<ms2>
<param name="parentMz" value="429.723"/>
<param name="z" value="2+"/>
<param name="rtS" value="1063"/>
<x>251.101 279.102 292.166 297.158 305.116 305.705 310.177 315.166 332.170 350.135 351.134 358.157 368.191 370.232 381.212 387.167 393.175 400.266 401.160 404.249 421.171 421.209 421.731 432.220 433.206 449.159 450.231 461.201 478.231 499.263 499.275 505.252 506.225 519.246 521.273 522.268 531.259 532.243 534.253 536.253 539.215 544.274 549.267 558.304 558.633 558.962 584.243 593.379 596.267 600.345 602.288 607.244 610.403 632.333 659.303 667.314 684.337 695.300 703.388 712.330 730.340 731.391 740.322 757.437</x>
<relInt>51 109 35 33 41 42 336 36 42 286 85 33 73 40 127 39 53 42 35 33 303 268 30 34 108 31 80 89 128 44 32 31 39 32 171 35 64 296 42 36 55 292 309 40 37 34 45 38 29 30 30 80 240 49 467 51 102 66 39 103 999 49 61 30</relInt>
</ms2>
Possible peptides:
* KADYAYK (confidence 99%)
Calculated mass: 857.4283 Da
Bond coverage: 6 of 6
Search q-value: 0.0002
Residues whose order the peaks leave open: none
Peak identities: y2-H2O at 292.166, b3-H2O at 297.158, y2 at 310.177, b3 at 315.166, internal ADY at 350.135, y3 at 381.212, internal ADYA at 421.171, prec-NH3++ at 421.209, a4 at 450.231, b4-NH3 at 461.201, b4 at 478.231, a5 at 521.273, b5-H2O at 531.259, b5-NH3 at 532.243, y4 at 544.274, b5 at 549.267, y5 at 659.303, a6 at 684.337, b6-NH3 at 695.300, b6 at 712.330, y6 at 730.340

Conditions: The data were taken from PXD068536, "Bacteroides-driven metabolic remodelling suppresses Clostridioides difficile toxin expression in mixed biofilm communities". Sample species: Phocaeicola dorei CL02T00C15. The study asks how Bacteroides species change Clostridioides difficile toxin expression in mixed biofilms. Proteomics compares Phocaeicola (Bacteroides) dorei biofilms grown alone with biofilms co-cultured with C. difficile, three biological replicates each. The sample: strain: CL02T00C15; medium: SAB+ broth. Digestion was done with trypsin. Which instrument? timsTOF Pro.